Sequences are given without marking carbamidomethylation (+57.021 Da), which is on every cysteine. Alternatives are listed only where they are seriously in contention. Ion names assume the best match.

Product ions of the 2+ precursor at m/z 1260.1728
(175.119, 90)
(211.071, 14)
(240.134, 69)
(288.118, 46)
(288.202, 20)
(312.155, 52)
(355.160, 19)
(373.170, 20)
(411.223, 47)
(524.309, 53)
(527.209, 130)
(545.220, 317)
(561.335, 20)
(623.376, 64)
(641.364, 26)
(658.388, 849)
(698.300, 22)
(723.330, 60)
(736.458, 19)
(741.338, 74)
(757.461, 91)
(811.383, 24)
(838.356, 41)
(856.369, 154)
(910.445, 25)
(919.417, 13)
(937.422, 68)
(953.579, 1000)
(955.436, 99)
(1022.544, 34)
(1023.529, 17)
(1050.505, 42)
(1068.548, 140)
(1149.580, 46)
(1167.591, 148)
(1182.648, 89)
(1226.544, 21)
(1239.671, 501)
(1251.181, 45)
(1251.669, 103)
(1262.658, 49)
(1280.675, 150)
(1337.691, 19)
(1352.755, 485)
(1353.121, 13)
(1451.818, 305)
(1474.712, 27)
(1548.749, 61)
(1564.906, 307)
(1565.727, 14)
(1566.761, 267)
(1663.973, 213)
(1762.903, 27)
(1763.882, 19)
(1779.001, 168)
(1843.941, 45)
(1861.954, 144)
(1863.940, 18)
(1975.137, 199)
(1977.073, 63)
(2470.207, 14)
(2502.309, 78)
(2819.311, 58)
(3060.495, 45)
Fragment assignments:
953.58,y_9
658.39,y_6
1239.67,y_12
1352.76,y_13
545.22,b_5
1564.91,y_15
1451.82,y_14
1566.76,b_15
1663.97,y_16
1975.14,y_19
1779.00,y_17
856.37,b_8
1280.68,b_12
1167.59,b_11
1861.95,b_18
527.21,b_5-H2O
1251.67,precursor-NH3++
955.44,b_9
757.46,y_7
175.12,y_1
1182.65,y_11
741.34,b_7
240.13,b_2-H2O
937.42,b_9-H2O
623.38,PVDVLV internal
1548.75,b_15-H2O
723.33,b_7-H2O
524.31,PVDVL internal
312.16,DPV internal
1262.66,b_12-H2O
411.22,PVDV internal
1149.58,b_11-H2O
1843.94,b_18-H2O
1050.51,b_10-H2O
838.36,b_8-H2O
641.36,y_6-NH3
288.20,y_2
373.17,b_3
561.34,y_5
1337.69,b_13
355.16,b_3-H2O
1023.53,b_20++
Best hit: EKDGDPVDVLVLGNDPVVPSSVIR 99%
Formula: C110H183N29O38
Mass error: +1.3 ppm
Protein: Inorganic pyrophosphatase (ppa, A0A060HJW0)
Species: Nitrososphaera viennensis

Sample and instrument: Sample: Nitrososphaera viennensis EN76. Enzyme: trypsin. The experiment used Q Exactive Plus as its mass spectrometer. Fragment m/z values are singly charged equivalents where a charge could be assigned, and as recorded otherwise.